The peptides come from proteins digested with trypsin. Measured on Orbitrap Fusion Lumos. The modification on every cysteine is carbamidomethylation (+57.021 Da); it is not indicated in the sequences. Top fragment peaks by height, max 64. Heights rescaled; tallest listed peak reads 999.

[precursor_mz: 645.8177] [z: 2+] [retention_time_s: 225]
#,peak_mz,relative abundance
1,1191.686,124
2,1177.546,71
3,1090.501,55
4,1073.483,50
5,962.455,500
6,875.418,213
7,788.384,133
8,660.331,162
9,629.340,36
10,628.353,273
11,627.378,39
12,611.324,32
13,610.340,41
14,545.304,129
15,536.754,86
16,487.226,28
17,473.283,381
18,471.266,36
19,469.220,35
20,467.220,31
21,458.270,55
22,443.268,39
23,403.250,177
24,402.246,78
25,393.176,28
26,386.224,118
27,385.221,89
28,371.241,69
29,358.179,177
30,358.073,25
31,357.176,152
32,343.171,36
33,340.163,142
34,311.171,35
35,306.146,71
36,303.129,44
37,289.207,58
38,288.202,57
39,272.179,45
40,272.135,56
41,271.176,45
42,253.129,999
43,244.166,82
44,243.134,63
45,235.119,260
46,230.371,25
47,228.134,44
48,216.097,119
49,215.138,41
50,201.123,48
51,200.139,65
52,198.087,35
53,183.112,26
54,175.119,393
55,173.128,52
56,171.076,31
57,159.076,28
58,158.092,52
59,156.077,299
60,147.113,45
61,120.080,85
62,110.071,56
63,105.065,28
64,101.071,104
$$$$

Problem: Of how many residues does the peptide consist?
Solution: The peptide is 12 residues long.

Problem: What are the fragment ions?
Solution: y1 175.119, y3 371.241, y4 458.270, y5 545.304, y6 660.331, y7 788.384, y8 875.418, y9 962.455, y10 1090.501, y11 1177.546, b2 201.123, y1-NH3 158.092, y10-NH3 1073.483, y10-H2O 2+ 536.754, b2-H2O 183.112, b3-H2O 311.171, a2 173.128, internal-SQS 303.129, imm(Q) 101.071

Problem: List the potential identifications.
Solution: LSQSSQDSSPVR (99%)

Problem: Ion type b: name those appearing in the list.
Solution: b2.